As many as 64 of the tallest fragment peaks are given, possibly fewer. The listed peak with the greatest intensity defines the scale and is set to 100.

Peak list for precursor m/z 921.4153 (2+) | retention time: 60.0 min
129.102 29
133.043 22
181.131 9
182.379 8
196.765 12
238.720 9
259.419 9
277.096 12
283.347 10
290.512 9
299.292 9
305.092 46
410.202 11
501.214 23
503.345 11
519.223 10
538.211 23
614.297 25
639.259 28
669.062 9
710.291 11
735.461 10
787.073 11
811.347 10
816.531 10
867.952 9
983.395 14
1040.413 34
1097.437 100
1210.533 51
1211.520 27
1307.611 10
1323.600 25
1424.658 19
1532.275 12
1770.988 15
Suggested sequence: SGC(cam)ITIIGGGDTATC(cam)C(cam)AK
Match confidence: 99%
Mods: carbamidomethylation on C3, carbamidomethylation on C15 and carbamidomethylation on C16
Formula: C72H124N22O28S3
Mass error: +2.3 ppm
Share of listed intensity explained: 62%
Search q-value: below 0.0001
Source protein: Phosphoglycerate kinase (pgk1, A0A8C4IFY6)
Residues: 366-383
Residues whose order the peaks leave open: S1-C3, G10-D11, C15-K18
Marked peaks: 129.102 (y1-H2O) | 133.043 (imm(C(cam))) | 277.096 (a3) | 305.092 (b3) | 501.214 (b5-H2O) | 519.223 (b5) | 538.211 (y4) | 614.297 (b6-H2O) | 639.259 (y5) | 710.291 (y6) | 811.347 (y7) | 983.395 (y9) | 1040.413 (y10) | 1097.437 (y11) | 1323.600 (y13) | 1424.658 (y14)

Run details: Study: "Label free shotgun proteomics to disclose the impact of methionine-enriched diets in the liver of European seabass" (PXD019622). Taxon: Dicentrarchus labrax. Sample conditions: material: liver; time: 85 days of feeding. The protein sample was treated with trypsin for digestion. Instrument of acquisition: Q Exactive.